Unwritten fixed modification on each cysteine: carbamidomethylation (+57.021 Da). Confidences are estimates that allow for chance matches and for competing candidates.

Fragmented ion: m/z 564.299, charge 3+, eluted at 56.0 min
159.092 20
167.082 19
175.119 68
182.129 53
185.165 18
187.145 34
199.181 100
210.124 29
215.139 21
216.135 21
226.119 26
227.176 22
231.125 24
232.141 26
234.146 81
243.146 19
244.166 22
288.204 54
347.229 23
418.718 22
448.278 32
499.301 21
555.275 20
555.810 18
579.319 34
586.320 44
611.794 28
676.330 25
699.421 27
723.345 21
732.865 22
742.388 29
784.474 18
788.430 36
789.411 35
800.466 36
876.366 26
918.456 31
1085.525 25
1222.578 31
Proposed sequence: IINKHDDLYMTLSK
Est. probability: 99%
PTMs: none; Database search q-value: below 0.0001; Observed mass: 1689.875 Da
Ions assigned:
234.146 y2
347.229 y3
448.278 y4
579.319 y5
742.388 y6
1085.525 y9
1222.578 y10
611.794 y10²⁺
732.865 y12²⁺
789.411 y13²⁺
227.176 b2
418.718 b7²⁺
216.135 y2-H2O
199.181 a2
187.145 internal TL-CO
215.139 internal TL
243.146 internal NK

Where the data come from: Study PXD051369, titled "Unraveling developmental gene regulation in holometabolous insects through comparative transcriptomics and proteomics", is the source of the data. Sample species: Bombyx mori. Experimental condition: material: whole animal; time: pupa, day 3 post-pupation; stage: pupa. Peptides were produced with trypsin as the protease. Spectra were acquired by HCD fragmentation; the instrument was Orbitrap Exploris 480.